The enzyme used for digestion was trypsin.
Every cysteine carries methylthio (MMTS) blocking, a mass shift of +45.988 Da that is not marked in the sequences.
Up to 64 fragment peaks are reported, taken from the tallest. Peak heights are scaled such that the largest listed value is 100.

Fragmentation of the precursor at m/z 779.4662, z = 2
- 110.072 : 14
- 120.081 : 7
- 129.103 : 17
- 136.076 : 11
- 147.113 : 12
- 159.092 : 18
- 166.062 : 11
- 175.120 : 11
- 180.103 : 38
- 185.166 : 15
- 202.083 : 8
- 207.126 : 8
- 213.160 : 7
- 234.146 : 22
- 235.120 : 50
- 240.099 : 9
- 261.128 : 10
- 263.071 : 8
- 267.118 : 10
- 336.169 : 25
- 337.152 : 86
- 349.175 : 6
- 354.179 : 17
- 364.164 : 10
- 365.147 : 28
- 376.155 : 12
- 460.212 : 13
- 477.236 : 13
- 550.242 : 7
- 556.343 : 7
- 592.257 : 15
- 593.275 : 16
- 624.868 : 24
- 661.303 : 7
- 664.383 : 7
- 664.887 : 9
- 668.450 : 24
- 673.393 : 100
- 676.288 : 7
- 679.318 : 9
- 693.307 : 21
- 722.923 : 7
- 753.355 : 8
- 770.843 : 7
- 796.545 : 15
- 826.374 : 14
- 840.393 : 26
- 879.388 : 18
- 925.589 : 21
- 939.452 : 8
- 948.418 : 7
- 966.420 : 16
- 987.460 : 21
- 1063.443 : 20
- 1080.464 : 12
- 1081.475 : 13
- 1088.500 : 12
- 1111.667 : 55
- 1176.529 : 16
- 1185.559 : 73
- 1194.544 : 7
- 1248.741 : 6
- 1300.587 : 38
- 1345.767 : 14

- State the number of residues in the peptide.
  It contains 13 residues.

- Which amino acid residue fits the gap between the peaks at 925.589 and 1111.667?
  A difference of 186.078 is observed; it matches tryptophan (W), residue mass 186.079.

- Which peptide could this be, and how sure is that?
  LVPHWEKPIIIGR, firm

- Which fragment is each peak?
  imm(H) = 110.072; imm(W) = 159.092; y1+ = 175.120; a2+ = 185.166; b2+ = 213.160; int. PHWE = 550.242; y9++ = 556.343; y10++ = 624.868; y11-H2O++ = 664.383; y11-NH3++ = 664.887; y6+ = 668.450; y11++ = 673.393; y12++ = 722.923; y7+ = 796.545; y8+ = 925.589; y9+ = 1111.667

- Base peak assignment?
  The peak at m/z 673.393 is the ion y11++, which here means the last 11 residues (PHWEKPIIIGR), charge 2+.

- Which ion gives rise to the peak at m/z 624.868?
  The identity of the m/z 624.868 peak is y10++: the last 10 residues (HWEKPIIIGR), charge 2+.

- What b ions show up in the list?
  b2.